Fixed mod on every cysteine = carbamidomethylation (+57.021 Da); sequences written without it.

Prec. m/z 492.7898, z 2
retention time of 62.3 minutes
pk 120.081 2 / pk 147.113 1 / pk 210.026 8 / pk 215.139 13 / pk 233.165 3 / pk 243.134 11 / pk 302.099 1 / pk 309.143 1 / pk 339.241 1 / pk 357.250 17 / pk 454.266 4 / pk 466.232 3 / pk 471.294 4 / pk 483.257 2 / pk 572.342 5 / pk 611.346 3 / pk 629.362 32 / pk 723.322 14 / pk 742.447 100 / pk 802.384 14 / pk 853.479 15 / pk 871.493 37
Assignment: IELGTNPLK
Probability correct: 0.50
Also possible: LELGTNPLK, 0.50
What each peak is (best match):
y1: 147.113
a2: 215.139
b2: 243.134
y3-H2O: 339.241
y3: 357.250
y4-NH3: 454.266
y4: 471.294
y5: 572.342
y6-H2O: 611.346
y6: 629.362
y7: 742.447
y8-H2O: 853.479
y8: 871.493

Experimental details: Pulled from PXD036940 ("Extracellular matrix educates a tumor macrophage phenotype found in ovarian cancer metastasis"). The sample was taken from Homo sapiens. Sample conditions: clinical group: ovarian cancer metastasis; extract: ECM enrichment, urea solubilization, trypsin digest. Proteins were subjected to digestion with trypsin. Instrument | Q Exactive.